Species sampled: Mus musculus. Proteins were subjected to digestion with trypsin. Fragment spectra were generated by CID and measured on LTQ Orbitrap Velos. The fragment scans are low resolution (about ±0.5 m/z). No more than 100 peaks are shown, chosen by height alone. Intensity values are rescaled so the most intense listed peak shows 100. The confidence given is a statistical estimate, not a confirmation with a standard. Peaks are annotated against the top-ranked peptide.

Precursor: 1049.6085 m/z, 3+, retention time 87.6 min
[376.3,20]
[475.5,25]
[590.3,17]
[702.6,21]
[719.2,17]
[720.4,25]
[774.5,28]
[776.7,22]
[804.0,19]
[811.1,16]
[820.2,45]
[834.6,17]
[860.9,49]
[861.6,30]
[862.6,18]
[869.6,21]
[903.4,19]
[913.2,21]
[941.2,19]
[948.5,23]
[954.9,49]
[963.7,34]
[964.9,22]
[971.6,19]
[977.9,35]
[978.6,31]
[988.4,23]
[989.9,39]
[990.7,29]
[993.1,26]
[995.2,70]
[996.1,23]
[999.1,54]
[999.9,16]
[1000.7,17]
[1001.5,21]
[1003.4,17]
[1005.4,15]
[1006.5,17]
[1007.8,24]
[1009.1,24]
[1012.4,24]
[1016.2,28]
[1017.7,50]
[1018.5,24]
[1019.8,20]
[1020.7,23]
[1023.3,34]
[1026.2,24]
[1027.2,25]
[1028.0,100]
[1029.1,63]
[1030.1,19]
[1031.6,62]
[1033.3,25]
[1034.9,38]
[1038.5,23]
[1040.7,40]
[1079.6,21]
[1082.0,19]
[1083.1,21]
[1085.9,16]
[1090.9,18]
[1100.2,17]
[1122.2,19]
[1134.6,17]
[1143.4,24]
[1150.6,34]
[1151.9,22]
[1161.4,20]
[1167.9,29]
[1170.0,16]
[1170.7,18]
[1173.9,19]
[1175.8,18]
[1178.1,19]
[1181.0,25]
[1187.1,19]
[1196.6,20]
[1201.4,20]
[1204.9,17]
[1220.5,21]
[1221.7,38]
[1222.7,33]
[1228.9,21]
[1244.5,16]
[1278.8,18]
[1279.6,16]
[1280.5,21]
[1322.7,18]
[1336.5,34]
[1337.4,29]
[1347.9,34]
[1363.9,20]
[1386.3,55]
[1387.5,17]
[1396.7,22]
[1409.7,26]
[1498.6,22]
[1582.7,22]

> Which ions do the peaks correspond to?
y1 376.3
y2 475.5
y3 590.3
y5 774.5
b10^2+ 776.7
b11^2+ 820.2
y6 861.6
y6 13C 862.6
b12^2+ 869.6
b13^2+ 913.2
y7 948.5
b14^2+ 963.7
y18^2+ 989.9
b15^2+ 999.1
b16-H2O^2+ 1040.7
b17^2+ 1100.2
y9 1150.6
b19^2+ 1187.1
y10 1221.7
y11 1322.7
b22^2+ 1336.5
b23^2+ 1386.3
y12 1409.7

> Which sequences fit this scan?
- [TMT6plex]-WK[TMT6plex]PLQGVGNLSVSTATTSSALDVK[TMT6plex], 99%